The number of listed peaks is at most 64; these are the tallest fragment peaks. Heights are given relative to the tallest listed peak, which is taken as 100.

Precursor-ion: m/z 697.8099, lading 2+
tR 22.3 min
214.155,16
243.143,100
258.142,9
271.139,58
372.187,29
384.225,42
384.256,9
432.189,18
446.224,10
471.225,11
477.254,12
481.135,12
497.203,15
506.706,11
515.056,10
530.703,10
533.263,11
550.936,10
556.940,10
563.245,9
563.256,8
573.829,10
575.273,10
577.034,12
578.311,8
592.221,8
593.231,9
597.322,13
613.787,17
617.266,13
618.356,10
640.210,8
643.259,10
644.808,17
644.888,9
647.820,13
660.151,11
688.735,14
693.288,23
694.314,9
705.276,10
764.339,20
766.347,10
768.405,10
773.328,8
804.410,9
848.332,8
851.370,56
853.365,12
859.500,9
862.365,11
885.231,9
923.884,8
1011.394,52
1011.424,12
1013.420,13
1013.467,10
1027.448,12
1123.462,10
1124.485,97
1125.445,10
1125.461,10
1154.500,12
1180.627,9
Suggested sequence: [+57.0215]-NVLC[+57.0215]SAC[+57.0215]SGQGGK, 70%
Neutral mass: 1393.605 Da
Peak assignments: a2 = 243.143, y11 = 1124.485, b2 = 271.139, y9 = 851.370, y10 = 1011.394, b3 = 384.225, y4-NH3 = 372.187, y7 = 693.288, y8 = 764.339, int LC[+57.0215]SA = 432.189, y10-H2O^2 = 497.203, b7 = 862.365, y6 = 533.263

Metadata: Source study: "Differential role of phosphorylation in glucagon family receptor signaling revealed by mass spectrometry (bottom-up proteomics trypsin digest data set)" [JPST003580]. Sample from Homo sapiens. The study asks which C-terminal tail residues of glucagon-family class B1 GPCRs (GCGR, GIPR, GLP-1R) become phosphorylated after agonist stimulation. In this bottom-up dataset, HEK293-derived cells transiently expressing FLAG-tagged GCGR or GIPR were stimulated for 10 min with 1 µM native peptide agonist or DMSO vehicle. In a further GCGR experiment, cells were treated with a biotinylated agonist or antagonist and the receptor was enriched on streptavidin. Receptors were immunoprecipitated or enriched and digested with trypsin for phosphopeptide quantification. The sample: strain: FreeStyle 293-F; material: cells; treatment: vehicle (DMSO); time: 10 min. Proteolytic enzyme: trypsin.